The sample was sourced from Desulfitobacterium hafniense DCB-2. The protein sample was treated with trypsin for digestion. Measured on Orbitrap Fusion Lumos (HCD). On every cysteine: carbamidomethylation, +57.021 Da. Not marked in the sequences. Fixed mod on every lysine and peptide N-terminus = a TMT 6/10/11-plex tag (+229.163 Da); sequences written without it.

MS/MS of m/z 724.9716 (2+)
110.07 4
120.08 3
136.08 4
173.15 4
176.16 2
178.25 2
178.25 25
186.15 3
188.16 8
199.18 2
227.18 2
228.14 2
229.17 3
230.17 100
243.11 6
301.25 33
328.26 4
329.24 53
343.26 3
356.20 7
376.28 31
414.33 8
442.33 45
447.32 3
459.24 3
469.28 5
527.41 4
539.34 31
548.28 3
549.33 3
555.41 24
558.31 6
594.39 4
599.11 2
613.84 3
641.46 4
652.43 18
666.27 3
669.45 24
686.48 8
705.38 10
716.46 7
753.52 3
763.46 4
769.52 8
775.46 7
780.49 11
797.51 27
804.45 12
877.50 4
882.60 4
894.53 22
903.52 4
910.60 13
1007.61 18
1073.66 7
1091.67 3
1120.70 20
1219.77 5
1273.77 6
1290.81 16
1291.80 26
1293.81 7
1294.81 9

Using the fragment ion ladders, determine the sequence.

Given a precursor m/z of 724.9716 and a charge of 2+, the neutral mass equals 1447.929 Da.

The y series is read from the C-terminus and starts from water plus a proton (19.018):
y1 376.28: +357.26 = K(+229.16)
y2 539.34: +163.06 = Y
y3 652.43: +113.09 = L/I
y4 780.49: +128.06 = Q
y5 894.53: +114.04 = N
y6 1007.61: +113.08 = L/I
y7 1120.70: +113.09 = L/I
Mass difference, last y ion to MH+: 328.24 = V with the terminal +229.16

Series: b; read from: N-terminus; start: a proton (1.007):
b1 329.24: +328.23 = V with the terminal +229.16
b2 442.33: +113.09 = L/I
b3 555.41: +113.08 = L/I
b4 669.45: +114.04 = N
b5 797.51: +128.06 = Q
b6 910.60: +113.09 = L/I
b7 1073.66: +163.06 = Y
Mass difference, last b ion to MH+ minus H2O: 357.27 = K(+229.16)

Answer: the peptide is VLLNQLYK, with calculated mass 1447.917 Da. The ladders do not distinguish L from I.

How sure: 99%
Fragment matches: 136.08 -> imm Y | 199.18 -> LL-CO internal | 227.18 -> LL internal | 228.14 -> LN internal | 230.17 -> cleaved tag | 243.11 -> NQ internal | 301.25 -> a1 | 329.24 -> b1 | 356.20 -> LNQ internal | 376.28 -> y1 | 414.33 -> a2 | 442.33 -> b2 | 469.28 -> LLNQ internal | 527.41 -> a3 | 539.34 -> y2 | 555.41 -> b3 | 641.46 -> a4 | 652.43 -> y3 | 669.45 -> b4 | 716.46 -> p-NH3^2 | 763.46 -> y4-NH3 | 769.52 -> a5 | 780.49 -> y4 | 797.51 -> b5 | 877.50 -> y5-NH3 | 882.60 -> a6 | 894.53 -> y5 | 910.60 -> b6 | 1007.61 -> y6 | 1073.66 -> b7 | 1120.70 -> y7